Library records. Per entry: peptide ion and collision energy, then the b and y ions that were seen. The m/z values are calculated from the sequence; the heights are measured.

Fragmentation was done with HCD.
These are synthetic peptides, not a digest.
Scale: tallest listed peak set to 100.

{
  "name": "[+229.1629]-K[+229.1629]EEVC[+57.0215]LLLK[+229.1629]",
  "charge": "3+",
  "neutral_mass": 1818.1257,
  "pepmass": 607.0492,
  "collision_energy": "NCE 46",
  "mass_to_charge": [294.218, 358.739, 376.276, 423.260, 472.794, 489.360, 552.810, 587.428, 602.444, 609.352, 665.894, 715.528, 716.471, 845.513, 875.559, 944.582, 974.627, 1104.612, 1217.696, 1232.712],
  "y": [10, 35, 75, 100, 26, 61, 82, 12, 33, 14, 3, 10, 11, 29, 10, 13, 4, 14, 4, 2],
  "label": ["b1++", "b2++", "y1+", "b3++", "b4++", "y2+", "b5++", "b1+", "y3+", "b6++", "b7++", "y4+", "b2+", "b3+", "y5+", "b4+", "y6+", "b5+", "b6+", "y8+"]
}

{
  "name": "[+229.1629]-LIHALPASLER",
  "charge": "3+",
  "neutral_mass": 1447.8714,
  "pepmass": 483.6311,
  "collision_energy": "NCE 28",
  "mass_to_charge": [175.119, 297.202, 332.721, 336.687, 343.254, 389.263, 393.229, 456.338, 504.278, 575.315, 593.397, 664.434, 672.367, 777.518, 785.452, 856.489],
  "y": [4, 92, 100, 40, 2, 18, 2, 12, 6, 6, 6, 9, 51, 6, 4, 2],
  "label": ["y1+", "b3++", "b4++", "y6++", "b1+", "b5++", "y7++", "b2+", "y4+", "y5+", "b3+", "b4+", "y6+", "b5+", "y7+", "y8+"]
}

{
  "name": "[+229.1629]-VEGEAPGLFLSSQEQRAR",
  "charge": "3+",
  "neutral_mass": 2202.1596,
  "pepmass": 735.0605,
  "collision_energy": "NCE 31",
  "mass_to_charge": [265.662, 715.382, 780.418, 869.457, 873.450, 937.971, 982.541],
  "y": [50, 100, 50, 50, 50, 100, 50],
  "label": ["y4++", "b5+", "y14++", "b7+", "y16++", "y17++", "b8+"]
}

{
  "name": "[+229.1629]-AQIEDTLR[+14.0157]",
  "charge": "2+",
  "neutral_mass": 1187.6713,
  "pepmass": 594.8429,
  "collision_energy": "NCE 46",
  "mass_to_charge": [189.135, 301.207, 302.219, 403.266, 429.266, 518.293, 542.350, 647.336, 671.393, 760.420, 786.419, 887.467, 888.479],
  "y": [100, 43, 13, 55, 80, 12, 27, 5, 16, 3, 50, 4, 5],
  "label": ["y1+", "b1+", "y2+", "y3+", "b2+", "y4+", "b3+", "y5+", "b4+", "y6+", "b5+", "b6+", "y7+"]
}

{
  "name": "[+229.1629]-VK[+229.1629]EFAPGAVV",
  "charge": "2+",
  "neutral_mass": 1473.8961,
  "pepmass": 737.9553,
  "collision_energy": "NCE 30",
  "mass_to_charge": [217.155, 329.239, 442.266, 513.303, 517.326, 565.852, 594.363, 629.882, 679.416, 686.497, 815.539, 962.608, 1033.645, 1146.672, 1187.719, 1258.756],
  "y": [6, 3, 27, 3, 45, 6, 28, 100, 74, 2, 4, 7, 25, 1, 1, 4],
  "label": ["y2+", "b1+", "y5+", "y6+", "b5++", "b6++", "b7++", "b8++", "b9++", "b2+", "b3+", "b4+", "b5+", "y9+", "b7+", "b8+"]
}

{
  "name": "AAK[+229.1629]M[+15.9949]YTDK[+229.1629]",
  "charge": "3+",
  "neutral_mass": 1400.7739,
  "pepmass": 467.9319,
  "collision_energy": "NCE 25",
  "mass_to_charge": [143.081, 250.673, 296.679, 324.191, 376.276, 378.210, 405.723, 451.728, 456.247, 491.303, 500.339, 513.760, 592.350, 630.357, 647.375, 755.414],
  "y": [7, 9, 3, 34, 34, 4, 23, 10, 16, 67, 45, 3, 100, 12, 9, 38],
  "label": ["b2+", "b3++", "y3++", "b4++", "y1+", "y4++", "b5++", "y5++", "b6++", "y2+", "b3+", "b7++", "y3+", "y6++", "b4+", "y4+"]
}